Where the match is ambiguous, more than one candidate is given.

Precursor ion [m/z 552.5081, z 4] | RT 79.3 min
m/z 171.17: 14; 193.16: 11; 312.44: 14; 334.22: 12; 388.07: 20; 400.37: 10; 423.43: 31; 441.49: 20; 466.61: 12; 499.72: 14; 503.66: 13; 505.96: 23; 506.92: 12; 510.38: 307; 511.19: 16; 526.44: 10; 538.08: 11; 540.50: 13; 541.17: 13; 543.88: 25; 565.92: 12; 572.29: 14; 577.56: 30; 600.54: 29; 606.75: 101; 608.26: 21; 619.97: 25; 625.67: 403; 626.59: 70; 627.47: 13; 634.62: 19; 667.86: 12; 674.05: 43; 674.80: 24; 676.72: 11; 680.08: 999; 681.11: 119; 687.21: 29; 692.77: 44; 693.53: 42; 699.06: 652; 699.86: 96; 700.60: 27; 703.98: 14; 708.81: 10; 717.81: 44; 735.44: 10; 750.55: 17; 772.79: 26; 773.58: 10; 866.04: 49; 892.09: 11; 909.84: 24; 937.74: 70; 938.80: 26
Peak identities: 699.06 -> y(10)++, 606.75 -> y(13)+++ +SWF, 937.74 -> y(14)++ +G, 625.67 -> y(14)+++, 680.08 -> y(15)+++ +Y
Potential peptides:
#1 LGYGSWFEHVQEFWEHR: 99%
Modified residues: none
Molecular formula: C105H135N27O27
Calculated mass: 2206.0021 Da
Error: +0.6 ppm
Explained intensity: 59%
Bond coverage: 4 of 16
Protein match: Sulfotransferase 4A1 (Sult4a1, P63046)
Organism: Mus musculus
Neutral mass: 2206.003 Da
Residues the ladder does not order: L1-G2, S5-F7, E8-R17

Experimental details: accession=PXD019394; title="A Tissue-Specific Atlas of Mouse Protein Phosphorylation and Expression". Sample organism: Mus musculus. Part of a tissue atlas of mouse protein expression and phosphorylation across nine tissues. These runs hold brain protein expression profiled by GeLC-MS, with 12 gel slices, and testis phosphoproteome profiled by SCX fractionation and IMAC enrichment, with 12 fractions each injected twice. The sample: run type: fraction series; material: brain; extract: whole proteome, in-gel tryptic digest; fraction: 10. For digestion, trypsin was used. Instrument: LTQ Orbitrap, CID. Low-resolution MS/MS; allow 0.5 m/z on fragment masses.